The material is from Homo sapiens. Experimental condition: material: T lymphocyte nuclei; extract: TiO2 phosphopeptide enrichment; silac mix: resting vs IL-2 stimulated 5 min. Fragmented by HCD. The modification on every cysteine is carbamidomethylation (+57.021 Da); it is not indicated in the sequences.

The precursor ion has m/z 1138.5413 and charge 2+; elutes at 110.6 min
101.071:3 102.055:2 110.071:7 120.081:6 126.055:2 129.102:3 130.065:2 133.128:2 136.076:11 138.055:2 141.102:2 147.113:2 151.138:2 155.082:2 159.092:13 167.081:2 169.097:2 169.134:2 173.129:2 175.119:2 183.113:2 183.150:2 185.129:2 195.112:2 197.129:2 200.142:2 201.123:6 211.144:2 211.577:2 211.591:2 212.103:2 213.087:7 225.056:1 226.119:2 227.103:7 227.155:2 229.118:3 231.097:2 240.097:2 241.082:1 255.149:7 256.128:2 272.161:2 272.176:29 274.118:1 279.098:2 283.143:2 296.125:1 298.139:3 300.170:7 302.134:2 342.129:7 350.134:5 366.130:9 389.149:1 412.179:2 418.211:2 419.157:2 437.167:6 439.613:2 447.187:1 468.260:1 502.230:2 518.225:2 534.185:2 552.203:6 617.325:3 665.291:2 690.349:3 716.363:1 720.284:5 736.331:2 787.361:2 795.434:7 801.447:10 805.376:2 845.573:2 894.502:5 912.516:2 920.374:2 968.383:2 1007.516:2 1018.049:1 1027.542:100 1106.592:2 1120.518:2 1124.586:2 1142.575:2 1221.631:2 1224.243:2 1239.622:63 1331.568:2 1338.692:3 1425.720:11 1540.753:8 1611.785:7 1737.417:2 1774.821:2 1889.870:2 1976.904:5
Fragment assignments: 617.325: y5, 801.447: y7, 1027.542: y9, 1142.575: y10, 1239.622: y11, 1338.692: y12, 1425.720: y13, 1540.753: y14, 1611.785: y15, 1889.870: y17, 1976.904: y18, 300.170: b2, 502.230: b4, 665.291: b5, 736.331: b6, 920.374: b8-H2O, 272.176: a2, 169.134: internal VP-CO, 173.129: internal IS-CO, 183.113: internal IS-H2O, 185.129: internal AL, 197.129: internal VP, 201.123: internal IS, 213.087: internal PD, 227.103: internal PE, 229.118: internal VE, 279.098: internal DY, 298.139: internal PEA, 302.134: internal DSV, 342.129: internal DPE, 350.134: internal DYA, 366.130: internal SDY, 437.167: internal SDYA, 102.055: E immonium, 136.076: Y immonium, 159.092: W immonium
Hits:
#1 WISDYADSVPDPEALRVEVD - 0.99
Modifications: none
Molecular formula: C101H150N24O36
Theoretical neutral mass: 2275.0645 Da
Mass error: +1.6 ppm
Share of listed intensity explained: 70%
Protein: Ribosomal RNA-processing protein 7 homolog A (RRP7A, Q9Y3A4)
Residues: 155-174
Protein's organism: Homo sapiens
Measured neutral mass: 2275.068 Da
Order not shown by the fragments: W1-I2, P12-E13, A14-L15, R16-D20